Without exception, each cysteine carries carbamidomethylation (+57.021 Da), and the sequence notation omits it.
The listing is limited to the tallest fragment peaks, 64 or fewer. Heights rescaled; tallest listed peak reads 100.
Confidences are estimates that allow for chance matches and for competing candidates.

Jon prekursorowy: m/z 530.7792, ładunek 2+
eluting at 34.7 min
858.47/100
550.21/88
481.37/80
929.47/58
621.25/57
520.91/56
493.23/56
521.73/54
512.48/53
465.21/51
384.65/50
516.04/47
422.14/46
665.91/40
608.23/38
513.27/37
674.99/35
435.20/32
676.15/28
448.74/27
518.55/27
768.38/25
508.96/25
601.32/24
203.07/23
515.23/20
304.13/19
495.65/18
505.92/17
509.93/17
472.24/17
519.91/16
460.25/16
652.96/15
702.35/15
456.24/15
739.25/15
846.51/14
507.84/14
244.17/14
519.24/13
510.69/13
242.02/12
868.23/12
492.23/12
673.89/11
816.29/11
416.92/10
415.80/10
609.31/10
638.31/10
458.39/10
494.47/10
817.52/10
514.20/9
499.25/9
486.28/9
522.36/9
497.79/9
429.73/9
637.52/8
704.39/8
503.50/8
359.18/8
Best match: DKLDETGVAL
Probability correct: 99%
Elemental formula: C45H77N11O18; Calculated monoisotopic mass: 1059.5448 Da; Precursor mass error: -0.9 ppm; Share of listed intensity explained: 20%; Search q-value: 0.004; Source protein: DNA topoisomerase 2-beta (TOP2B, Q02880); Location: 298-307; Order taken from the database: D1-K2, G7-V8
Annotated peaks:
m/z 858.47: b8
m/z 929.47: b9
m/z 465.21: b9^2+
m/z 601.32: b5
m/z 203.07: y2
m/z 472.24: b4
m/z 460.25: y5
m/z 702.35: b6
m/z 244.17: b2
m/z 704.39: y7
m/z 359.18: y4

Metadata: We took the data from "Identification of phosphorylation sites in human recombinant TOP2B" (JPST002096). Sample from Homo sapiens. The sample: strain: HEK293 (protein source); material: recombinant deubiquitinated TOP2B protein, gel band; treatment: ERK2 kinase; method: nano C18 LC-MS/MS, LTQ-Orbitrap Velos Pro, CID top-10. For digestion, trypsin was used. The method of fragmentation was CID. MS2 resolution: low (0.5 m/z tolerance).